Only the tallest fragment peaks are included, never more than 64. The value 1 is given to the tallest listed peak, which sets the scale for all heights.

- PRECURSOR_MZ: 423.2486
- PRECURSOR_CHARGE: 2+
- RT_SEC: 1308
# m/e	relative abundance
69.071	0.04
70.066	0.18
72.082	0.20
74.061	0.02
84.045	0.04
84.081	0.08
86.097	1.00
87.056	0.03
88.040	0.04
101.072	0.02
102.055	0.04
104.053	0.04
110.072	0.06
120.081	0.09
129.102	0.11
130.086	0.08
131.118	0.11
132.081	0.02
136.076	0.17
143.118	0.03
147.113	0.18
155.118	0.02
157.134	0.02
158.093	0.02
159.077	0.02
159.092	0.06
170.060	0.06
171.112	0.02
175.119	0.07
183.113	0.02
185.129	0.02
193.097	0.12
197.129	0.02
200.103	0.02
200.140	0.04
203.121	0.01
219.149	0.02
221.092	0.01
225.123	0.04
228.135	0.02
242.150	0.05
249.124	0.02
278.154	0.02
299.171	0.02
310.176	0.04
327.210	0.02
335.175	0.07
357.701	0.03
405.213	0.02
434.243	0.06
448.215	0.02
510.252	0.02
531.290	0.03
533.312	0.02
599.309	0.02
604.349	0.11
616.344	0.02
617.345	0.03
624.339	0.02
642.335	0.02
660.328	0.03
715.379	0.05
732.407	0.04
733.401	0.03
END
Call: IQAVVGMK (confidence 99%)
Modifications: none
Formula: C37H68N10O10S
Calculated monoisotopic mass: 844.4841 Da
Bonds covered: 7 of 7
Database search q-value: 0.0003
Order not fixed by the main ion series: none
Peak annotations:
72.08,immonium V
84.05,immonium Q-NH3
84.08,immonium K-NH3
86.10,immonium L/I
101.07,immonium Q
104.05,immonium M
129.10,y1-H2O
130.09,y1-NH3
143.12,int AV-CO
147.11,y1
171.11,int AV
200.10,int QA
225.12,b2-NH3
242.15,b2
278.15,y2
299.17,int QAV
335.18,y3
434.24,y4
533.31,y5
604.35,y6
715.38,y7-NH3
732.41,y7

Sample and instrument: The peptides come from proteins digested with trypsin. The peptide ions were fragmented by HCD.